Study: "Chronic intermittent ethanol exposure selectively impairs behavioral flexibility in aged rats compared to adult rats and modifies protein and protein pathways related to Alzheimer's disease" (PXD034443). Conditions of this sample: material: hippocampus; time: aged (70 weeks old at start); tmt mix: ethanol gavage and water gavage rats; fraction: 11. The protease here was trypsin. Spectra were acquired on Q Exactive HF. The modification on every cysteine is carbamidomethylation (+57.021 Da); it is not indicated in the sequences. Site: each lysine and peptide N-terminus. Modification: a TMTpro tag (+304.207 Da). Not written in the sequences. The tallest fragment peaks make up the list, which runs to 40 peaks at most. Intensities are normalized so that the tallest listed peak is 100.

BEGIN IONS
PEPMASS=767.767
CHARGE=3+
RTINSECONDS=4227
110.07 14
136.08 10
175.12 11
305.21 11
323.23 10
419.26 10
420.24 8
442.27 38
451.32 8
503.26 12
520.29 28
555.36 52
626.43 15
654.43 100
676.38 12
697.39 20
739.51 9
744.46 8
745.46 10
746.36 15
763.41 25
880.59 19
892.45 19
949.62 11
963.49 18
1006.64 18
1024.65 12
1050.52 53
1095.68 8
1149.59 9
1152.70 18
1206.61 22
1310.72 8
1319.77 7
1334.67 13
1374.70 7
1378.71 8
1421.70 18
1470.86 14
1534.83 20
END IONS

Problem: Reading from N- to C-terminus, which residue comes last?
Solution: Arginine, symbol R.

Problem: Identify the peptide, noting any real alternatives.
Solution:
- HIVIISGAGVSAESGVPTFR: 0.99

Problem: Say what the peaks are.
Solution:
110.07 immonium H
175.12 y1+
305.21 cleaved tag
442.27 b1+
503.26 y4-NH3+
520.29 y4+
555.36 b2+
626.43 a3+
654.43 b3+
676.38 y6+
763.41 y7+
880.59 b5+
892.45 y8+
949.62 b6-H2O+
963.49 y9+
1006.64 b7-H2O+
1024.65 b7+
1050.52 y10+
1095.68 b8+
1149.59 y11+
1152.70 b9+
1206.61 y12+
1334.67 y14+
1421.70 y15+

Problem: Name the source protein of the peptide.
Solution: NAD-dependent protein deacylase sirtuin-5, mitochondrial (Sirt5, Q68FX9), residues 52 to 71.

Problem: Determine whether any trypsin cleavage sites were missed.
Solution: Missed cleavages: none.

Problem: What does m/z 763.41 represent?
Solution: m/z 763.41 is labelled y7+, which refers to the last 7 residues (SGVPTFR), charge 1+.